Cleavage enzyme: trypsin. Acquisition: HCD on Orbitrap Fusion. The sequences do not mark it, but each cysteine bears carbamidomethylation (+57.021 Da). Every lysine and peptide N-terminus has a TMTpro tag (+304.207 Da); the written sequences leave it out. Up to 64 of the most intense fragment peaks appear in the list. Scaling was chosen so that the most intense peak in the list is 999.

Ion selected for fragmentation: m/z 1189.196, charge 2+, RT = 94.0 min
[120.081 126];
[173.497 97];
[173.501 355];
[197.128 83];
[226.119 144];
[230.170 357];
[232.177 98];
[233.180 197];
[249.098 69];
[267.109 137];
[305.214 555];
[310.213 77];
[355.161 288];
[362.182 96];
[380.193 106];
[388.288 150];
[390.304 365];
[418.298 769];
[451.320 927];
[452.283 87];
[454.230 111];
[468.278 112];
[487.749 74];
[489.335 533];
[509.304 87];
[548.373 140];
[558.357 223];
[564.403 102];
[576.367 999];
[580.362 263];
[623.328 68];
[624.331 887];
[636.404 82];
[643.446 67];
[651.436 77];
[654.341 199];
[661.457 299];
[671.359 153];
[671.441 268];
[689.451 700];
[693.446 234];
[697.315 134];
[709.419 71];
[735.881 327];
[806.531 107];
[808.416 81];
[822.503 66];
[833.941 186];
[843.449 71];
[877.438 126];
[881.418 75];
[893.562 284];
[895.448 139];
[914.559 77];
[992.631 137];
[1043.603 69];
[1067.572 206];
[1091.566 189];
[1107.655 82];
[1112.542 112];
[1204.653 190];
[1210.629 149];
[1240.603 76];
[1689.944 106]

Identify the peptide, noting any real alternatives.
1. IASLPQEVQDVSLLEK	near certain, 99%

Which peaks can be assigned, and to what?
451.320 [y1] | 580.362 [y2] | 693.446 [y3] | 806.531 [y4] | 893.562 [y5] | 992.631 [y6] | 1107.655 [y7] | 418.298 [b1] | 489.335 [b2] | 576.367 [b3] | 689.451 [b4] | 914.559 [b6] | 1043.603 [b7] | 558.357 [b3-H2O] | 671.441 [b4-H2O] | 390.304 [a1] | 548.373 [a3] | 661.457 [a4] | 226.119 [int PQ] | 355.161 [int PQE] | 454.230 [int PQEV] | 697.315 [int PQEVQD] | 305.214 [intact tag]

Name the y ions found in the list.
y1, y2, y3, y4, y5, y6 and y7.

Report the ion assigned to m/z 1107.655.
The annotation at m/z 1107.655 is y7, which stands for the last 7 residues (DVSLLEK), charge 1+.